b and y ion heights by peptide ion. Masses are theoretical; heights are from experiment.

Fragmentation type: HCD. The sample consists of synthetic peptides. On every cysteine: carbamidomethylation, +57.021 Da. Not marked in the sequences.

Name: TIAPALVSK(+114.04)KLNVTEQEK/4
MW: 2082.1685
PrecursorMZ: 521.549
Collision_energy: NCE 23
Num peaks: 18
215.139 13 b2
286.176 2 b3
454.266 3 b5
473.260 1 y11 3+
506.283 4 y12 3+
567.350 5 b6
600.007 21 y15 3+
623.686 100 y16 3+
634.304 4 y5
661.381 4 y17 3+
665.870 3 y10 2+
709.386 20 y11 2+
733.373 2 y6
758.920 10 y12 2+
815.462 4 y13 2+
847.416 2 y7
850.981 4 y14 2+
899.507 2 y15 2+

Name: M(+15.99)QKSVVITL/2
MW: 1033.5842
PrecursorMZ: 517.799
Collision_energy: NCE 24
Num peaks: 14
132.102 14 y1
233.150 100 y2
276.101 3 b2
345.186 6 b6 2+
346.234 11 y3
401.728 16 b7 2+
404.196 2 b3
452.252 49 b8 2+
491.228 2 b4
590.297 8 b5
689.365 48 b6
759.497 2 y7
802.449 95 b7
903.497 18 b8

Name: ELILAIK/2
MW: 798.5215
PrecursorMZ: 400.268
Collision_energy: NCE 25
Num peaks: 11
147.113 33 y1
222.663 1 y4 2+
243.134 11 b2
260.197 33 y2
279.205 22 y5 2+
331.234 100 y3
335.747 2 y6 2+
356.218 1 b3
444.318 99 y4
557.402 48 y5
670.486 2 y6